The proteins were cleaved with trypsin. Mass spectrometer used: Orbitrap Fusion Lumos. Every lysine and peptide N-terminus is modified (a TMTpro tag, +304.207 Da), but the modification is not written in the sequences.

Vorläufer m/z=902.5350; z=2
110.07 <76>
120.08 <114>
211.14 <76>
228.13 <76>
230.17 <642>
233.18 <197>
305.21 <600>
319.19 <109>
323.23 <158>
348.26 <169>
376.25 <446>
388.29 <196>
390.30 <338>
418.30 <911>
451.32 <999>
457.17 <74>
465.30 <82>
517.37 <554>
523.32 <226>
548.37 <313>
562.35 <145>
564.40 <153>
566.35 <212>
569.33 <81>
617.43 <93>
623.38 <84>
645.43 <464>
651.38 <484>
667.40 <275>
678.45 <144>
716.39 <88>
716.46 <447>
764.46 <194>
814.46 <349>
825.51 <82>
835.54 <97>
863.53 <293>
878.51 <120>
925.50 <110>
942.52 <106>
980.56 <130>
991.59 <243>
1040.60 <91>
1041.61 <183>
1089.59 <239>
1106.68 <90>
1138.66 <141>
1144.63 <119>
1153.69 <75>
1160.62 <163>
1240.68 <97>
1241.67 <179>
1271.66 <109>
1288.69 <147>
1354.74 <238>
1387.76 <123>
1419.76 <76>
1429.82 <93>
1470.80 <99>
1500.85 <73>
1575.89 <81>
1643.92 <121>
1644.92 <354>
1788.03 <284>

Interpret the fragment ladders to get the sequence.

Precursor m/z = 902.5350, charge = 2+, neutral mass = 1803.055 Da.

Series: y; read from: C-terminus; start: water plus a proton (19.018):
y1 451.32: +432.30 = K(+304.21)
y2 564.40: +113.08 = L/I
y3 678.45: +114.05 = N
y4 825.51: +147.06 = F
y6 1040.60: +215.09 = possibly N + T, or Q + S
y7 1153.69: +113.09 = L/I
Step from the final y ion to the whole peptide (MH+): 650.37 = an unread stretch

For the b series, read from the N-terminus and start from a proton (1.007):
b1 376.25: +375.24 = A with the terminal +304.21
b2 523.32: +147.07 = F
b3 651.38: +128.06 = Q
b4 764.46: +113.08 = L/I
b5 878.51: +114.05 = N

Given the precursor mass, the b ion at 878.51 and the y ion at 825.51 break bonds that are 101.05 apart: T

The spectrum matches AFQINTFNLK, whose calculated mass is 1803.054 Da. The mass differences alone cannot distinguish L from I.

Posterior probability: 0.99
Explained peaks:
y1 451.32
whole tag 305.21
b3 651.38
b1 376.25
b2 523.32
b4 764.46
a1 348.26
y2 564.40
y3 678.45
b5 878.51
immonium F 120.08
y6 1040.60
a3 623.38
y4 825.51
y7 1153.69